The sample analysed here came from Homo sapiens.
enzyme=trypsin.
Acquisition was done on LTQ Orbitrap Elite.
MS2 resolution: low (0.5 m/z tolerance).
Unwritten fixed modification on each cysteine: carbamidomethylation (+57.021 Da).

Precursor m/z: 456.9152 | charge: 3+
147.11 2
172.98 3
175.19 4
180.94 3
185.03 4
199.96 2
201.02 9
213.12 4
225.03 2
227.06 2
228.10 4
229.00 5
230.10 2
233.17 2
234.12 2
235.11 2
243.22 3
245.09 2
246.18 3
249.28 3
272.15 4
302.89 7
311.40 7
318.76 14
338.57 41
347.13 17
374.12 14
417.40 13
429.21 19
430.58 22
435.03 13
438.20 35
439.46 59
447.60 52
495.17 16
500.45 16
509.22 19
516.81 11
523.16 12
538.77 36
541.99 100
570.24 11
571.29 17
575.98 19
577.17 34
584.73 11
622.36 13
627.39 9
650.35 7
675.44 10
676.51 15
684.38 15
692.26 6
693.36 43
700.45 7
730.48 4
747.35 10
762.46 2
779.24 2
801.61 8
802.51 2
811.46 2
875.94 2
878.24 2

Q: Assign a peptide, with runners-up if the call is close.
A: TVDNFVALATGEK(+4.03)
Confidence in the match: secure, 99%

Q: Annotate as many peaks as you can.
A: 201.02 -> b2+; 338.57 -> b6++; 347.13 -> y7++; 374.12 -> b7++; 430.58 -> b8++; 438.20 -> y4+; 509.22 -> y5+; 516.81 -> b10++; 575.98 -> y11-H2O++; 577.17 -> b5+; 584.73 -> y11++; 622.36 -> y6+; 693.36 -> y7+; 747.35 -> b7+

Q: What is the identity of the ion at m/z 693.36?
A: The signal at m/z 693.36 is annotated y7+: the last 7 residues (ALATGEK), charge 1+.

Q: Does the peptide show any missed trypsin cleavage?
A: It has none.